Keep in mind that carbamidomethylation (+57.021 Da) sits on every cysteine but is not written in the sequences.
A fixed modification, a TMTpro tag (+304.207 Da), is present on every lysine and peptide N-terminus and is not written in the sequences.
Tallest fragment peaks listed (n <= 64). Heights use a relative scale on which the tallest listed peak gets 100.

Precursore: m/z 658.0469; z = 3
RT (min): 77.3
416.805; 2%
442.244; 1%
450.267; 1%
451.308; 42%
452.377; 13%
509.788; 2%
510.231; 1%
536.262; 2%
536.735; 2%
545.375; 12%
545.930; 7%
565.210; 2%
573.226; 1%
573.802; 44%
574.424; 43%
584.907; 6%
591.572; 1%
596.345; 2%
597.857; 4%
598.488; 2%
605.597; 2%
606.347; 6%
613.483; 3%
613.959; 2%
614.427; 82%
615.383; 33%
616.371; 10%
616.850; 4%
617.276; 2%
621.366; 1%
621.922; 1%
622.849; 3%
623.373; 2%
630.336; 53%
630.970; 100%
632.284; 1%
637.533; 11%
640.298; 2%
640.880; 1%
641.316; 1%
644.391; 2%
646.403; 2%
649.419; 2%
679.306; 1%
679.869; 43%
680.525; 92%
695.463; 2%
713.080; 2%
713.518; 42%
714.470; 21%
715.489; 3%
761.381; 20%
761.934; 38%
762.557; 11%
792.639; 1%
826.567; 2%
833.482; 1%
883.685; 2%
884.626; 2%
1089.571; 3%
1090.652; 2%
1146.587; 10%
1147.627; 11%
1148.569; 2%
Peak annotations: 451.31: y1 | 646.40: b3 | 1089.57: b8 | 1146.59: b9
Peptide matches:
- VELGEADAGIVYK 90%
Elemental formula: C77[13C]14H148N16[15N]4O27; Calculated mass: 1971.1174 Da; Precursor mass error: +0.8 ppm; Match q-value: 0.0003; Protein: Molybdenum ABC transporter, periplasmic molybdenum-binding protein ModA (KY5_2512c, A0A291Q6W7); Position in protein: 190-202; Measured neutral mass: 1971.119 Da; Order not fixed by the main ion series: V1-L3, G4-A8, I10-Y12

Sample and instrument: Sample species: Streptomyces formicae. Recorded for this sample: material: whole-cell biomass; medium: SFM agar; time: 5 days growth. For digestion, trypsin was used. How were the spectra acquired? On Orbitrap Eclipse, using CID.